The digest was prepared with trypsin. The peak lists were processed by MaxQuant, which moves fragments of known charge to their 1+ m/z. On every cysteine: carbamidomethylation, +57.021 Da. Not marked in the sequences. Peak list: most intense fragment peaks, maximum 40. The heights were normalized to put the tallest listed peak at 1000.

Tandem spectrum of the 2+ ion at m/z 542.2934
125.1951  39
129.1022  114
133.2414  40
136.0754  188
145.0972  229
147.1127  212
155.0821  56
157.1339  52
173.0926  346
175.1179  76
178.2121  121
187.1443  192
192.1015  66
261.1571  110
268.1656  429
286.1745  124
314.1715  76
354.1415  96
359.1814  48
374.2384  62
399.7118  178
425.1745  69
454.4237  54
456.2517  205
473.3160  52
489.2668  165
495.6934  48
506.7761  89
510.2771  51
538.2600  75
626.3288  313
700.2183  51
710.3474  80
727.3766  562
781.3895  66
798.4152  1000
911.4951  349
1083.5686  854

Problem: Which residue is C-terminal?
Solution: Lysine (K)

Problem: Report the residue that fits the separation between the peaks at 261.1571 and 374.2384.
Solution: The gap equals 113.0813 and corresponds to leucine or isoleucine (L/I), which has a residue mass of 113.0841.

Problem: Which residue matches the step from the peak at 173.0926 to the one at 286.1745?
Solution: The match is leucine or isoleucine (L/I): gap 113.0819, residue mass 113.0841.

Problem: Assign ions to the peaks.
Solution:
129.10 y1-H2O
145.10 a2
147.11 y1
155.08 b2-H2O
173.09 b2
261.16 y2
268.17 b3-H2O
286.17 b3
354.14 internal THD
374.24 y3
399.71 y7(2+)
456.25 y8(2+)
489.27 y4
506.78 y9(2+)
626.33 y5
710.35 b7
727.38 y6
781.39 y7-NH3
798.42 y7
911.50 y8

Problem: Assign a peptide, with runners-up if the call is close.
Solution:
* ATIATHDLNK, probability 0.99